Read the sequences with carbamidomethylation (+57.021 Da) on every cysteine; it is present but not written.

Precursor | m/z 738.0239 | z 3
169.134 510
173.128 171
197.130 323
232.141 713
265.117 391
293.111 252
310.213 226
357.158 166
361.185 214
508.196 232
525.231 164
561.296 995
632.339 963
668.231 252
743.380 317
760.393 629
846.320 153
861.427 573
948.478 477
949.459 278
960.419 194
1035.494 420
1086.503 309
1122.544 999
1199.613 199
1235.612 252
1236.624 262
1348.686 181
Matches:
1) YENTCPVLLSSSTQASLEGR [very high, 99%]
Precursor error: +1.0 ppm | Intensity explained: 81% | Bond coverage: 14 of 19 | Source protein: Capsular polysaccharide biosynthesis protein Cps4K (cps4K, A0A0H2UNG2) | Protein positions: 96-115 | Residues the ladder does not order: Y1-E2, N3-T4, P6-V7, S16-L17, G19-R20
Identified fragments:
169.134 510 none
173.128 171 none
197.130 323 none
232.141 713 y2
265.117 391 a2
293.111 252 b2
310.213 226 PVL internal
357.158 166 CPV internal
361.185 214 y3
508.196 232 b4
525.231 164 none
561.296 995 y5
632.339 963 y6
668.231 252 b5
743.380 317 y7-17
760.393 629 y7
846.320 153 none
861.427 573 y8
948.478 477 y9
949.459 278 none
960.419 194 b8-17
1035.494 420 y10
1086.503 309 none
1122.544 999 y11
1199.613 199 none
1235.612 252 y12
1236.624 262 y12 iso1
1348.686 181 y13

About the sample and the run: Species in the dataset: Streptococcus pneumoniae TIGR4 and Streptococcus pneumoniae D39. Conditions of this sample: strain: TIGR4; genotype: wild type; material: cell lysate; extract: size-exclusion fractions 4-5, >10 kDa, SDS-PAGE band. Proteins were cut into peptides with trypsin. Acquisition instrument: Q Exactive HF.